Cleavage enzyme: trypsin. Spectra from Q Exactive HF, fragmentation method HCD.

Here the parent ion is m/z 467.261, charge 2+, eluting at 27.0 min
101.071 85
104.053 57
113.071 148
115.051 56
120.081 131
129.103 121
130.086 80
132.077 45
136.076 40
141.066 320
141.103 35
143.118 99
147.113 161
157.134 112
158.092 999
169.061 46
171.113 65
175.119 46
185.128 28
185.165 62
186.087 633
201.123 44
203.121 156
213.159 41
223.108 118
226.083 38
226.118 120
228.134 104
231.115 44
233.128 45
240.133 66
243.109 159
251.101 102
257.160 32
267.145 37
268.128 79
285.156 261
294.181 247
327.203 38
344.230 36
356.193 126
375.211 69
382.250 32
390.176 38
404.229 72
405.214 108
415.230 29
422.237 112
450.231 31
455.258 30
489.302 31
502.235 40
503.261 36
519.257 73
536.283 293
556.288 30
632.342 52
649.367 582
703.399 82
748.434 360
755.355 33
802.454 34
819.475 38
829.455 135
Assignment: NAVLNQFK - 0.99
PTMs: none | Bonds covered: 7 of 7 | Observed mass: 932.507 Da | Residues the ladder does not order: none
Peak identities: 147.11 y1; 294.18 y2; 422.24 y3; 536.28 y4; 649.37 y5; 748.43 y6; 819.48 y7; 186.09 b2; 285.16 b3; 129.10 y1-H2O; 130.09 y1-NH3; 404.23 y3-H2O; 405.21 y3-NH3; 519.26 y4-NH3; 632.34 y5-NH3; 169.06 b2-NH3; 267.15 b3-H2O; 268.13 b3-NH3; 158.09 a2; 257.16 a3; 143.12 internal AV-CO; 171.11 internal AV; 185.17 internal VL-CO; 213.16 internal VL; 228.13 internal LN; 243.11 internal NQ; 327.20 internal VLN; 356.19 internal LNQ; 390.18 internal NQF; 455.26 internal VLNQ; 503.26 internal LNQF; 101.07 immonium Q; 120.08 immonium F